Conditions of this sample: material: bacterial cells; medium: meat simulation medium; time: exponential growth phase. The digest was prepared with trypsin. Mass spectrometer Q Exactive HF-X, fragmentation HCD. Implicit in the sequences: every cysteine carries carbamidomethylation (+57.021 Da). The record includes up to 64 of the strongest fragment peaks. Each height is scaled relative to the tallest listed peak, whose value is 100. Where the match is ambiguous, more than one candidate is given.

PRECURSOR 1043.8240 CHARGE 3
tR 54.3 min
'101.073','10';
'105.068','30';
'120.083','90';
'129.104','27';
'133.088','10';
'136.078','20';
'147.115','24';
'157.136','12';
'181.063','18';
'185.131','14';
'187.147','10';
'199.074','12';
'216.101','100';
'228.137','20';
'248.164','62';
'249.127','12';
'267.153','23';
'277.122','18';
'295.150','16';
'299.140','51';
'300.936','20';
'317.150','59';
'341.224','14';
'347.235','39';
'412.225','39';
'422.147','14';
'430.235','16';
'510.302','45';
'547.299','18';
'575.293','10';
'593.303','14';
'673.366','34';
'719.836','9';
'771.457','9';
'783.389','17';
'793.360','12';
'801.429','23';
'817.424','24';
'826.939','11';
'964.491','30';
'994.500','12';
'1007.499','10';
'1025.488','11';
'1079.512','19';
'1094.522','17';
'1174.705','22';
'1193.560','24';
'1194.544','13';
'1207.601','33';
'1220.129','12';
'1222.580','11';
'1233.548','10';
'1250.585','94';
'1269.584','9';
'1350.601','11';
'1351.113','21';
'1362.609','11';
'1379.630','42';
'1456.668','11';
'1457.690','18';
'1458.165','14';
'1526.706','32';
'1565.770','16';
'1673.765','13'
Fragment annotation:
147.115	y1
248.164	y2
347.235	y3
510.302	y4
673.366	y5
801.429	y6
964.491	y7
1079.512	y8
1193.560	y9
1250.585	y10
1379.630	y11
1526.706	y12
1673.765	y13
1350.601	y21++
1457.690	y23++
216.101	b2
317.150	b3
430.235	b4
593.303	b5
1094.522	b9
1222.580	b10
1456.668	b12
129.104	y1-H2O
1233.548	y10-NH3
1362.609	y11-NH3
199.074	b2-NH3
299.140	b3-H2O
412.225	b4-H2O
575.293	b5-H2O
719.836	b12-H2O++
249.127	internal-FE-CO
267.153	internal-FF-CO
277.122	internal-FE
295.150	internal-FF
101.073	imm Q
120.083	imm F
136.078	imm Y
1351.113	y21++ isotope
Putative peptide: SQTLYDEKEQSFFFEGNDYQYYVTK [0.99]
Intensity explained: 73% | Measured neutral mass: 3128.450 Da | Residues the ladder does not order: S1-Q2, D6-E9, S11-F12